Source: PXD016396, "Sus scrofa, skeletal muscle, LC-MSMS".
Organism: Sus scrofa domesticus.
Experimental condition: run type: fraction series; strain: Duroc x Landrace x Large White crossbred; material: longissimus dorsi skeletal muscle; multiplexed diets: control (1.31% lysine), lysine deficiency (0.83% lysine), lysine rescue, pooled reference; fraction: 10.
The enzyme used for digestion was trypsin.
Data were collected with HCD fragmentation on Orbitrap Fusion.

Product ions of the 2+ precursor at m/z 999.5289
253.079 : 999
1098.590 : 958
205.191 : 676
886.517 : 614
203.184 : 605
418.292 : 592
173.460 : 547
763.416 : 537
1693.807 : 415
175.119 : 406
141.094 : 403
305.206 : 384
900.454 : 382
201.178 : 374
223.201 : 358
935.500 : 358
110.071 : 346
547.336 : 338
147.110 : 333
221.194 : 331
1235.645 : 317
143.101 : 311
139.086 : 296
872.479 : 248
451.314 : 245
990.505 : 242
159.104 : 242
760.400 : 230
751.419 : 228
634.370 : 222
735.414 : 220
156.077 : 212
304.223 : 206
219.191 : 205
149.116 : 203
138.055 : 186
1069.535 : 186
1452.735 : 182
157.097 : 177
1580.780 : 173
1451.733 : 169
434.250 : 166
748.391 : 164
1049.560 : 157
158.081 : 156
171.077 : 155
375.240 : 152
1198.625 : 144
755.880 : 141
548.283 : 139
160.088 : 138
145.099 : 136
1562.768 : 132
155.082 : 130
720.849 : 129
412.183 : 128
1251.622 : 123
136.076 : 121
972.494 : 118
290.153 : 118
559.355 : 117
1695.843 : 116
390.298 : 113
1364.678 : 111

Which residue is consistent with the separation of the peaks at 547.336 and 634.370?
The interval measures 87.034 and matches serine (S), residue mass 87.032.

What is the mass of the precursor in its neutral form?
Applying (m/z − 1.00728) × 2 yields 1997.043 Da.

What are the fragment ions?
175.12 → y1 +R
375.24 → y3 +LS
559.36 → y5 +AI
886.52 → y8 +QAQ
1098.59 → y10 +PD
1235.65 → y11 +H
1364.68 → y12 +E
1451.73 → y13 +S
1580.78 → y14 +E
418.29 → b1 +(+304.21)-L
547.34 → b2 +E
634.37 → b3 +S
763.42 → b4 +E
755.88 → b11++
1562.77 → y14-H2O
390.30 → a1
735.41 → a4
412.18 → PDQA internal
110.07 → Imm-H
1452.74 → y13 13C

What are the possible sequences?
1. (+304.21)-LESEHPDQAQAILSR, probability 0.99

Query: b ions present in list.
b1, b2, b3, b4 and b11.

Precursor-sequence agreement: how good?
Taking 999.5315 as the calculated m/z, the error equals -2.6 ppm.